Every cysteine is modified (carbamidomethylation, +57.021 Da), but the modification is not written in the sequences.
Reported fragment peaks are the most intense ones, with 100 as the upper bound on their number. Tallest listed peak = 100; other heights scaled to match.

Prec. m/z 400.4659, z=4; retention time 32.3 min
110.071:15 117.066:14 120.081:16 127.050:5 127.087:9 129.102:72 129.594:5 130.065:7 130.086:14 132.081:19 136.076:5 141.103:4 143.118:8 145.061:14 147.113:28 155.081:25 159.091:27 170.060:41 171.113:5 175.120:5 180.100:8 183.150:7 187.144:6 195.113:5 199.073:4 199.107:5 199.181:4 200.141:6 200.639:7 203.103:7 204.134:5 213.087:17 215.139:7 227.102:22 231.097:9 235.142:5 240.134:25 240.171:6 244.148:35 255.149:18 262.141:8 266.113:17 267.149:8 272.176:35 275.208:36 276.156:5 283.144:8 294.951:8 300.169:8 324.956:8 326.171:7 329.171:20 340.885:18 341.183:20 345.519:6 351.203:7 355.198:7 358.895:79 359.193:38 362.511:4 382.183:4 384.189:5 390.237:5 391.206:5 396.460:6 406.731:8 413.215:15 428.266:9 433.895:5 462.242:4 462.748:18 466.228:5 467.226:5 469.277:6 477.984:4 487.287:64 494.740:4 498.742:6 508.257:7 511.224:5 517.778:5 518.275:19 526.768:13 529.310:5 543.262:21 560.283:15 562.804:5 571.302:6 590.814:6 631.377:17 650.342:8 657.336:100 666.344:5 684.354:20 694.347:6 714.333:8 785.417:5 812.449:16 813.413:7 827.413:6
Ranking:
1) WITEEKPEVPDKK [0.99]
Calculated monoisotopic mass: 1597.8352 Da; From protein: Dynein axonemal heavy chain 6 (DNAH6, Q9C0G6); Protein positions: 483-495; Species: Homo sapiens; Neutral mass: 1597.834 Da
What each peak is: y1-H2O = 129.10, y2-NH3++ = 129.59, y1-NH3 = 130.09, y1 = 147.11, imm W = 159.09, y4-H2O++ = 235.14, y4++ = 244.15, a2 = 272.18, y2 = 275.21, b2 = 300.17, internal PEV = 326.17, internal PDK = 341.18, internal EKP = 355.20, y3 = 390.24, y7++ = 406.73, y11+++ = 433.90, y4-H2O = 469.28, y4 = 487.29, b8-NH3++ = 498.74, y10-H2O++ = 590.81, y11++ = 650.34, internal PEVPDK = 666.34, y7 = 812.45

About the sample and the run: The sample was sourced from Homo sapiens. Digested with trypsin. Fragmentation = HCD.